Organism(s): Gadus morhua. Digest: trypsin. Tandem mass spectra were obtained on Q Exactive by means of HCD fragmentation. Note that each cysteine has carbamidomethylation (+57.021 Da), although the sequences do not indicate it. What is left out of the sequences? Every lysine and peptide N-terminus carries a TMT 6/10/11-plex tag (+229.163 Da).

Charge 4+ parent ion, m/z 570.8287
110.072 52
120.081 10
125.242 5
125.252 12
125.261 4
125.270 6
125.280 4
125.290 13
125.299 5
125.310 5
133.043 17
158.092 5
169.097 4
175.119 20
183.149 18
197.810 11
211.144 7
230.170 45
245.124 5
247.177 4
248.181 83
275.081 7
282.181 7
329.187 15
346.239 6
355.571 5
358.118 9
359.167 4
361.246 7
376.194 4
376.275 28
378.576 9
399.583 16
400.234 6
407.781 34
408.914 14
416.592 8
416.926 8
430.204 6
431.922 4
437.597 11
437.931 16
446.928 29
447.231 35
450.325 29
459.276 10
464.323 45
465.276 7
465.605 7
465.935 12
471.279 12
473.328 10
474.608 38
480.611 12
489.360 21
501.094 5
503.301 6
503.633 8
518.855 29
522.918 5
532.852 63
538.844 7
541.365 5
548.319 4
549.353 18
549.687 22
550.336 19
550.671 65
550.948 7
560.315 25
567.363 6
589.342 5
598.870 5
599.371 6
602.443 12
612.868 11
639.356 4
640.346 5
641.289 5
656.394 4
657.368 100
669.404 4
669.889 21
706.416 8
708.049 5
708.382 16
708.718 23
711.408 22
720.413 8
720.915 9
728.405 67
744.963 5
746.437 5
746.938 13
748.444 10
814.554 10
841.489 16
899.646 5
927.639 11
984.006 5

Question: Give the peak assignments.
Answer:
* 175.119 = y1
* 376.194 = y3
* 447.231 = y4
* 560.315 = y5
* 657.368 = y6
* 329.187 = y6++
* 728.405 = y7
* 841.489 = y8
* 814.554 = b3
* 407.781 = b3++
* 927.639 = b4
* 464.323 = b4++
* 532.852 = b5++
* 355.571 = b5+++
* 612.868 = b6++
* 408.914 = b6+++
* 669.889 = b7++
* 446.928 = b7+++
* 720.413 = b8++
* 480.611 = b8+++
* 158.092 = y1-NH3
* 245.124 = y2-NH3
* 359.167 = y3-NH3
* 430.204 = y4-NH3
* 639.356 = y6-H2O
* 640.346 = y6-NH3
* 711.408 = b8-H2O++
* 899.646 = a4
* 169.097 = int. AP
* 183.149 = int. PI-CO
* 211.144 = int. PI
* 275.081 = int. CN
* 282.181 = int. IAP
* 110.072 = immonium H
* 133.043 = immonium C(cam)
* 230.170 = cleaved tag
* 720.915 = b8++ M+1

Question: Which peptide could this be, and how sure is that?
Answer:
1. KLNIHCNTIAPIANSR, very strong

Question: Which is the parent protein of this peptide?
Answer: Ketoreductase domain-containing protein (hsd17b4, A0A8C4Z5U8), residues 184 to 199.